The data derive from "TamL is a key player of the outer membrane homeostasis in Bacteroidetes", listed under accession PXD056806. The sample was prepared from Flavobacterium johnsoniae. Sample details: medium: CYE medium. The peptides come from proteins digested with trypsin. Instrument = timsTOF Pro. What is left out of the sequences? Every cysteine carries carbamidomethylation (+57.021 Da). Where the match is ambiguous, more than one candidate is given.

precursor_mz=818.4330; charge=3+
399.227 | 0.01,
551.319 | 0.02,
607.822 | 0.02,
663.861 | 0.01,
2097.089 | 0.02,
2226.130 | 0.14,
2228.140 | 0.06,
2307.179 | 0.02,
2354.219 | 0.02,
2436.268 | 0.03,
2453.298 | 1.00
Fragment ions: y4 551.319; y17 2097.089; y18 2226.130; y19 2354.219; b11++ 663.861; b19 2307.179; precursor 2453.298
Likeliest peptide: VKEIETQKEQLNYDLAIYQK
Conf.: 0.90
Modifications: none
Chemical formula: C110H177N27O36
Theoretical neutral mass: 2452.2850 Da
Precursor error: -3.2 ppm
Matched intensity: 91%
Bonds covered: 6 of 19
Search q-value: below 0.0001
Neutral mass: 2452.277 Da
Residues whose order the peaks leave open: I4-L11, N12-A16, I17-Q19